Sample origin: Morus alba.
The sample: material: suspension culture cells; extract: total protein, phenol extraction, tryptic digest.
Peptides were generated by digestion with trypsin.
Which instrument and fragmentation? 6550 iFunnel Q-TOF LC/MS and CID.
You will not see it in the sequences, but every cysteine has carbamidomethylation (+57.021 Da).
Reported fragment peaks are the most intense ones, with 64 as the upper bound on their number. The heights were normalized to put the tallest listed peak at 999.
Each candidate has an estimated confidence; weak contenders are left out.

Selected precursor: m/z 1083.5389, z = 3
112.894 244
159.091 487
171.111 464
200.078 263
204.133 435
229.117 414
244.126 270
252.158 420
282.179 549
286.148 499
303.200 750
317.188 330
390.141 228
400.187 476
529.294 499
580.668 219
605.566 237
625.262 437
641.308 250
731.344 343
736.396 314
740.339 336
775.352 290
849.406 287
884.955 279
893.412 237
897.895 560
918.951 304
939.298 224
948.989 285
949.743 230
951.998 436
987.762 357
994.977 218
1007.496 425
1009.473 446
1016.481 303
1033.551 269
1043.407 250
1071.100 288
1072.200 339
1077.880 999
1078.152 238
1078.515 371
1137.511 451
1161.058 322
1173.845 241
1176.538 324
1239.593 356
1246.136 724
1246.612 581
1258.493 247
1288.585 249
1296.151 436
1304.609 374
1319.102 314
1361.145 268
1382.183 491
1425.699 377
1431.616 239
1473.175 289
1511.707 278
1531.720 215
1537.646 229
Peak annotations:
204.133 y2
229.117 b2
303.200 y3
400.187 b4
529.294 y5
641.308 b13²⁺
884.955 y16²⁺
948.989 y17²⁺
1007.496 y29³⁺
1009.473 b20²⁺
1033.551 y9
1077.880 precursor-NH3³⁺
1161.058 y21²⁺
1239.593 b24²⁺
1246.136 y23²⁺
Putative peptide: VEGNSATVGITDHAQDHLGDVVYVELPEVGK, probable
Chemical formula: C141H222N38O50; Theoretical neutral mass: 3247.5997 Da; Mass error: -1.5 ppm; Bonds covered: 13 of 30; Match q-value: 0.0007; Source protein: Glycine cleavage system H protein (L484_009633, W9RF35); Precursor neutral mass: 3247.595 Da